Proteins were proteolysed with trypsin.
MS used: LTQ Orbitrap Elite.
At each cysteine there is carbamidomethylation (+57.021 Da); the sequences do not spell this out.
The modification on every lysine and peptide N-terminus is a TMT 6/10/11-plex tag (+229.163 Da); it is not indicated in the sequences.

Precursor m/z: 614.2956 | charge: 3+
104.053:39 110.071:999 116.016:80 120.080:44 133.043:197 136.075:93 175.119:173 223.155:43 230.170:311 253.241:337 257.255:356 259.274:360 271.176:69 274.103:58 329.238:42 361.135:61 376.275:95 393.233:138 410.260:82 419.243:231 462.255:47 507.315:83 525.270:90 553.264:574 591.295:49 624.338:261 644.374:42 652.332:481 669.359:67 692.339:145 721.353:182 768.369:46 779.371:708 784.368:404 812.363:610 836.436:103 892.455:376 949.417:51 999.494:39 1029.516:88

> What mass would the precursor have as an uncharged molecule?
(m/z − 1.00728) × 3 = 1839.865 Da.

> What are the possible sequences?
YCVCHLSTGDMLR (confident)

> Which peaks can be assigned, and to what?
104.053 = imm. M; 110.071 = imm. H; 133.043 = imm. C(cam); 136.075 = imm. Y; 175.119 = y1+; 230.170 = whole tag; 271.176 = y2-NH3+; 274.103 = int(TGD); 361.135 = int(STGD); 393.233 = b1+; 419.243 = y3+; 525.270 = a2+; 553.264 = b2+; 591.295 = y5+; 624.338 = a3+; 652.332 = b3+; 692.339 = y6+; 779.371 = y7+; 784.368 = a4+; 812.363 = b4+; 892.455 = y8+; 949.417 = b5+; 1029.516 = y9+

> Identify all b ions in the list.
b1, b2, b3, b4 and b5.

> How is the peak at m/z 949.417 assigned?
Peak at m/z 949.417, assigned b5+: the first 5 residues (YCVCH), charge 1+.

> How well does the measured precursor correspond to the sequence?
The calculated value is m/z 614.2950, and the resulting error is +0.9 ppm.

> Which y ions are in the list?
y1, y3, y5, y6, y7, y8 and y9.